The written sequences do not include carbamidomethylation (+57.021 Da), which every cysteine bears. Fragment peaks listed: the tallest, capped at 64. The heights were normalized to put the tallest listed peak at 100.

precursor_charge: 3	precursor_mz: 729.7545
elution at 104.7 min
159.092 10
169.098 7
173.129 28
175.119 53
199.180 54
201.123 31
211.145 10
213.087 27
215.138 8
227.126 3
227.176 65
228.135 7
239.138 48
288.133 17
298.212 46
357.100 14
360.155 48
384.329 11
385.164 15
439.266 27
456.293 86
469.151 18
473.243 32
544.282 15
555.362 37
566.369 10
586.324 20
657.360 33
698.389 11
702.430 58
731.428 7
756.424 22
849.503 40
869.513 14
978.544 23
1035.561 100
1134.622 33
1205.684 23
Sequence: ILAVPDFLLAVGEFFVPALR 99%
Modifications: none
Elemental formula: C108H167N23O25
Monoisotopic mass: 2186.2503 Da
Precursor error: -4.0 ppm
Intensity explained: 75%
Residues the ladder does not order: V4-F7, L9-A10, P17-L19
Assigned peaks:
| m/z | ion |
|---|---|
| 169.098 | PA internal |
| 175.119 | y1 |
| 199.180 | a2 |
| 213.087 | PD internal |
| 227.176 | b2 |
| 228.135 | AVG internal |
| 298.212 | b3 |
| 360.155 | PDF internal |
| 439.266 | y4-NH3 |
| 456.293 | y4 |
| 473.243 | PDFL internal |
| 555.362 | y5 |
| 586.324 | PDFLL internal |
| 657.360 | PDFLLA internal |
| 702.430 | y6 |
| 756.424 | b7 |
| 849.503 | y7 |
| 869.513 | b8 |
| 978.544 | y8 |
| 1035.561 | y9 |
| 1134.622 | y10 |

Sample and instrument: The sample analysed here came from Arabidopsis thaliana. Recorded for this sample: strain: Col-0; material: roots; treatment: naphthyl acetic acid; dose: 5 µM; time: 3 days after treatment (17 days growth); medium: 0.3x Murashige and Skoog, 1% sucrose, liquid; extract: anti-GFP co-immunoprecipitation of crosslinked microsomes. Digest: trypsin. These spectra were measured on Q Exactive.